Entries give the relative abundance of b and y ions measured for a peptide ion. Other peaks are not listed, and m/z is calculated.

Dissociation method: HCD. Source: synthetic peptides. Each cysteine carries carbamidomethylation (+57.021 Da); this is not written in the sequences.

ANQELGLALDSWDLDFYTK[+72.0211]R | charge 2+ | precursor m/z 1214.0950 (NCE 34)
175.119(69.2%) = y1
186.087(13.9%) = b2
314.146(30.8%) = b3
375.235(13.1%) = y2
443.188(31.1%) = b4
476.283(24.2%) = y3
556.273(11.2%) = b5
613.294(7.8%) = b6
639.346(24.5%) = y4
726.378(8.2%) = b7
786.414(100.0%) = y5
797.415(10.0%) = b8
901.441(24.7%) = y6
1014.525(48.6%) = y7
1129.552(30.7%) = y8
1178.576(9.8%) = y19(2+)
1315.632(19.7%) = y9
1402.664(70.5%) = y10
1517.691(55.7%) = y11
1630.775(46.5%) = y12
1701.812(48.4%) = y13
1814.896(12.2%) = y14
1871.917(26.0%) = y15
1985.001(13.5%) = y16

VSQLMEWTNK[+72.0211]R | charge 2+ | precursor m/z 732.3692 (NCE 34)
175.119(35.1%) = y1
187.108(7.1%) = b2
315.166(27.2%) = b3
375.235(8.5%) = y2
428.250(10.3%) = b4
489.278(18.0%) = y3
590.326(42.9%) = y4
645.313(8.0%) = b10(2+)
776.405(70.1%) = y5
905.448(77.2%) = y6
1036.488(100.0%) = y7
1149.572(57.7%) = y8
1277.631(7.3%) = y9
1364.663(7.0%) = y10

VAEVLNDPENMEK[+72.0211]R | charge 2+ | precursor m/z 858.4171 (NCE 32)
171.113(46.2%) = b2
175.119(11.8%) = y1
300.155(86.3%) = b3
375.235(11.5%) = y2
399.224(25.2%) = b4
488.232(6.7%) = y7(2+)
504.278(7.1%) = y3
512.308(5.4%) = b5
545.745(1.2%) = y8(2+)
602.767(0.4%) = y9(2+)
635.318(6.3%) = y4
659.309(1.0%) = y10(2+)
708.843(0.3%) = y11(2+)
741.378(5.5%) = b7
749.361(9.6%) = y5
773.364(0.2%) = y12(2+)
878.404(2.6%) = y6
967.473(0.6%) = b9
975.456(100.0%) = y7
1081.516(0.4%) = b10
1090.483(17.5%) = y8
1204.526(43.2%) = y9
1212.557(0.2%) = b11
1317.610(25.6%) = y10
1341.599(0.6%) = b12
1416.679(6.7%) = y11
1545.721(1.1%) = y12
1616.758(0.3%) = y13

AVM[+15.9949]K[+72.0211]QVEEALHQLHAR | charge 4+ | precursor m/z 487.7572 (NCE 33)
171.113(29.8%) = b2
175.119(32.1%) = y1
246.156(24.9%) = y2
254.477(1.4%) = y6(3+)
259.636(6.0%) = b4(2+)
292.172(2.7%) = y7(3+)
315.851(2.3%) = y8(3+)
318.148(33.8%) = b3
323.665(9.5%) = b5(2+)
381.212(92.9%) = y6(2+)
383.215(39.6%) = y3
437.754(35.0%) = y7(2+)
473.272(39.8%) = y8(2+)
496.299(57.6%) = y4
518.264(28.7%) = b4
537.794(47.1%) = y9(2+)
593.305(66.4%) = y14(3+)
594.302(12.3%) = b10(2+)
602.315(63.6%) = y10(2+)
624.358(100.0%) = y5
646.323(35.6%) = b5
651.849(26.9%) = y11(2+)
715.879(2.0%) = y12(2+)
745.391(9.8%) = b6
761.417(84.3%) = y6
874.501(16.5%) = y7
945.538(11.6%) = y8
1074.580(6.3%) = y9
1203.623(2.1%) = y10
1302.691(1.8%) = y11

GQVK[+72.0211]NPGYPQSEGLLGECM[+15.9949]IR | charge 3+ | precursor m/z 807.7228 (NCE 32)
175.119(100.0%) = y1
186.087(29.7%) = b2
285.156(13.0%) = b3
288.203(22.6%) = y2
300.161(2.8%) = b5(2+)
435.238(2.5%) = y3
447.712(0.8%) = y7(2+)
485.272(26.7%) = b4
507.256(1.9%) = b9(2+)
599.315(6.0%) = b5
640.802(4.5%) = y11(2+)
696.367(5.9%) = b6
724.312(2.3%) = y5
781.333(13.0%) = y6
834.890(2.1%) = y14(2+)
849.428(5.3%) = b16(2+)
863.400(10.6%) = y15(2+)
916.452(30.0%) = b8
968.948(7.3%) = y17(2+)
1013.505(1.5%) = b9
1064.523(7.8%) = y9
1069.006(1.8%) = y18(2+)
1124.025(5.1%) = b20(2+)
1193.565(1.3%) = y10
1228.596(1.3%) = b11
1414.660(2.0%) = b13

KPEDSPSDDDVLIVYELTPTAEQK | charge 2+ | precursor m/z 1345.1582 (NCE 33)
355.198(11.6%) = b3
470.225(23.7%) = b4
557.257(17.1%) = b5
673.352(100.0%) = y6
774.399(20.9%) = y7
856.368(15.8%) = b8
1086.422(11.8%) = b10
1179.589(24.1%) = y10
1185.491(14.1%) = b11
1278.658(22.2%) = y11
1298.575(29.0%) = b12
1411.659(16.8%) = b13
1510.727(20.1%) = b14

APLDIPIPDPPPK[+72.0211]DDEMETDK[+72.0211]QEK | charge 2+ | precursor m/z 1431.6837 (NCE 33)
169.097(8.9%) = b2
397.208(100.0%) = b4
510.292(56.3%) = b5
607.345(19.6%) = b6
720.429(15.5%) = b7
820.405(10.4%) = y6
917.407(20.1%) = y14(2+)
932.509(17.8%) = b9
965.933(55.6%) = y15(2+)
1930.859(51.3%) = y15

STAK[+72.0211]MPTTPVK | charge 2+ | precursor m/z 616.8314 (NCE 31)
147.113(36.6%) = y1
189.087(20.2%) = b2
246.181(8.3%) = y2
260.124(4.8%) = b3
321.695(3.2%) = y6(2+)
343.234(41.7%) = y3
444.282(11.1%) = y4
445.718(0.2%) = b8(2+)
460.240(23.4%) = b4
487.273(2.4%) = y8(2+)
494.244(0.7%) = b9(2+)
522.792(1.8%) = y9(2+)
591.281(3.9%) = b5
642.382(100.0%) = y6
688.333(1.8%) = b6
773.423(60.1%) = y7
973.539(19.3%) = y8
1044.576(18.6%) = y9
1086.550(0.6%) = b10

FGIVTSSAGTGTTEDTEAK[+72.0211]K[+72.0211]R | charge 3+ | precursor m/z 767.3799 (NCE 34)
175.119(100.0%) = y1
205.097(17.6%) = b2
318.181(47.7%) = b3
375.235(48.7%) = y2
417.250(10.1%) = b4
575.351(59.0%) = y3
646.388(85.0%) = y4
775.431(54.8%) = y5
876.479(47.2%) = y6
991.505(77.4%) = y7
1120.548(43.8%) = y8
1221.596(32.5%) = y9
1379.665(13.1%) = y11

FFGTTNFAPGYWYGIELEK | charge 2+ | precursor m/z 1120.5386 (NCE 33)
147.113(23.2%) = y1
295.144(22.5%) = b2
389.239(10.5%) = y3
518.282(19.8%) = y4
668.304(7.2%) = b6
688.388(38.4%) = y6
851.451(20.3%) = y7
1037.530(16.7%) = y8
1257.615(8.8%) = y10
1354.668(100.0%) = y11
1425.705(19.7%) = y12
1572.773(6.8%) = y13

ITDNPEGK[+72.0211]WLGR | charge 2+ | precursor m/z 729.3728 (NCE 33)
175.119(12.0%) = y1
215.139(12.7%) = b2
232.140(19.4%) = y2
330.166(7.1%) = b3
345.224(12.0%) = y3
444.209(5.5%) = b4
507.772(31.9%) = y8(2+)
531.304(23.2%) = y4
541.262(1.8%) = b5
564.793(1.8%) = y9(2+)
731.420(8.6%) = y5
788.441(44.4%) = y6
917.484(19.2%) = y7
1014.537(100.0%) = y8
1113.521(1.2%) = b9
1128.580(19.8%) = y9
1226.605(4.3%) = b10
1243.607(34.5%) = y10
1344.654(11.5%) = y11

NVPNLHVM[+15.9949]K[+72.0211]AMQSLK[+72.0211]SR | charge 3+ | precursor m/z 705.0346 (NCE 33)
175.119(22.0%) = y1
214.119(26.5%) = b2
262.151(12.8%) = y2
462.267(6.5%) = y3
575.351(11.6%) = y4
662.383(52.2%) = y5
774.426(9.7%) = b7
788.403(14.9%) = y12(2+)
790.442(36.8%) = y6
921.482(36.6%) = y7
950.493(100.0%) = y15(2+)
992.519(30.3%) = y8
1192.614(14.1%) = b10
1192.635(14.1%) = y9
1339.671(16.7%) = y10
1438.739(9.0%) = y11

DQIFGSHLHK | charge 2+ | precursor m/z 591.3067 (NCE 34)
147.113(20.3%) = y1
244.093(100.0%) = b2
284.172(15.2%) = y2
311.177(1.8%) = y5(2+)
357.177(11.6%) = b3
397.256(5.2%) = y3
413.222(4.2%) = y7(2+)
469.764(2.7%) = y8(2+)
518.254(3.6%) = b9(2+)
534.315(3.6%) = y4
621.347(3.8%) = y5
678.368(28.3%) = y6
785.358(3.1%) = b7
825.437(51.5%) = y7
898.442(2.1%) = b8
938.521(22.7%) = y8
1035.501(5.6%) = b9